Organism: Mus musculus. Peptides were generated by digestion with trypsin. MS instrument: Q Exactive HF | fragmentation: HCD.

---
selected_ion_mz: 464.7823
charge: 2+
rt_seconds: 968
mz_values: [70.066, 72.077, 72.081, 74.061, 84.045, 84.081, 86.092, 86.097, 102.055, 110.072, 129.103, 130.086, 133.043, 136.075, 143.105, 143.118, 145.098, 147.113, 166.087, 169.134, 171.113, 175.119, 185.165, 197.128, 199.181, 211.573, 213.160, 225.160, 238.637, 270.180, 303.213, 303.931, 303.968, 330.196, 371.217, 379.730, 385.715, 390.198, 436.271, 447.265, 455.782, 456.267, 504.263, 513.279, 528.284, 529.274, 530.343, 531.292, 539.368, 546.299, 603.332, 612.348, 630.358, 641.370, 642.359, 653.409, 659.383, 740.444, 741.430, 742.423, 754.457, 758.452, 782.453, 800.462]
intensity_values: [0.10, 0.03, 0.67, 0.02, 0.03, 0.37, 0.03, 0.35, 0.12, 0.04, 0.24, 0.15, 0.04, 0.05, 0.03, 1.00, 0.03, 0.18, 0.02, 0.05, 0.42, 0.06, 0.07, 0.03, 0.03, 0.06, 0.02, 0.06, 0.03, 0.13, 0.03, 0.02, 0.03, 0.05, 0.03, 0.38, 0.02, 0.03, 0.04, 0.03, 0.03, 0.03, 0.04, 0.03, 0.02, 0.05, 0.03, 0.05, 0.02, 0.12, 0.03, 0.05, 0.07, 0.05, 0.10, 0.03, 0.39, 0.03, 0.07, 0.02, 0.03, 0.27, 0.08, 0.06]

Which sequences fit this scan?
GLVLRNEK
Match probability: 0.99

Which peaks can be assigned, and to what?
a2 at 143.118; imm. V at 72.081; b2 at 171.113; y5 at 659.383; y6++ at 379.730; imm. K-NH3 at 84.081; imm. L/I at 86.097; y6 at 758.452; y1-H2O at 129.103; y1 at 147.113; y1-NH3 at 130.086; b3 at 270.180; y4 at 546.299; imm. E at 102.055; y5-NH3 at 642.359; b7 at 782.453; y6-NH3 at 741.430; int LV-CO at 185.165; y5++ at 330.196; y5-H2O at 641.370; y4-NH3 at 529.274; y7++ at 436.271; int LRNE at 513.279; y6-H2O at 740.444; y3 at 390.198; imm. E-H2O at 84.045; b6 at 653.409; precursor-NH3++ at 456.267; a7 at 754.457; precursor-H2O++ at 455.782; y6-NH3++ at 371.217; int LV at 213.160; y4-H2O at 528.284; b5 at 539.368

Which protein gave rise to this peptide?
ATP-dependent 6-phosphofructokinase, liver type (Pfkl, P12382), residues 622 to 629 (not unique: other genes encoding it, 1).

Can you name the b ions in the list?
b2, b3, b5, b6 and b7.